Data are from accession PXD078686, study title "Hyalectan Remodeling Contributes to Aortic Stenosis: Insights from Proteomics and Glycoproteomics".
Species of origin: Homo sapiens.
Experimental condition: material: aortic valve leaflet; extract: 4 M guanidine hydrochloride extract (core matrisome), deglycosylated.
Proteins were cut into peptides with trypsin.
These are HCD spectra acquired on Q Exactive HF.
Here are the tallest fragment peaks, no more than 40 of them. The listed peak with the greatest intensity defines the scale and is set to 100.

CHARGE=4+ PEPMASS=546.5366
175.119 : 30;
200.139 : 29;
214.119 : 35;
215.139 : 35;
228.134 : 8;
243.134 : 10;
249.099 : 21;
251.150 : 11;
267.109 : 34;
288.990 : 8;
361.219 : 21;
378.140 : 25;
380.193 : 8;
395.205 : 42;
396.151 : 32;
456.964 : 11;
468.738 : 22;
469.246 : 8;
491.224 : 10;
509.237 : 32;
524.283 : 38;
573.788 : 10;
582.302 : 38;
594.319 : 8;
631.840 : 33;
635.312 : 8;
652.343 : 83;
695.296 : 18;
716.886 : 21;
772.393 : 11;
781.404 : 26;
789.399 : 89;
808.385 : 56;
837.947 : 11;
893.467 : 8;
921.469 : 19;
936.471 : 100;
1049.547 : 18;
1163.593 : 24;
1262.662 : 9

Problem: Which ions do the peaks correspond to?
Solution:
  175.119 y1
  361.219 y3
  524.283 y4
  652.343 y5
  789.399 y6
  395.205 y6^2
  936.471 y7
  468.738 y7^2
  1049.547 y8
  1163.593 y9
  582.302 y9^2
  1262.662 y10
  631.840 y10^2
  716.886 y12^2
  781.404 y13^2
  837.947 y14^2
  243.134 b2
  509.237 b4
  808.385 b7
  921.469 b8
  635.312 y5-NH3
  573.788 y9-NH3^2
  491.224 b4-H2O
  215.139 a2
  893.467 a8
  200.139 NI-CO internal
  214.119 VN internal
  228.134 NI internal
  249.099 EH-H2O internal
  251.150 HL internal
  267.109 EH internal
  378.140 EEH-H2O internal
  380.193 EHL internal
  396.151 EEH internal

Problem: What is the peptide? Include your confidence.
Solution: LEEHLEGIVNIFHQYSVR
P(correct): 99%

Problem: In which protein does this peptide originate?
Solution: Protein S100-A12 (S100A12, P80511), residues 4 to 21.

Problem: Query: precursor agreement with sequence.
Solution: By calculation the m/z is 546.5366, which means an error of +0.1 ppm.

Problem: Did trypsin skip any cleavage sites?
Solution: Missed sites: 0.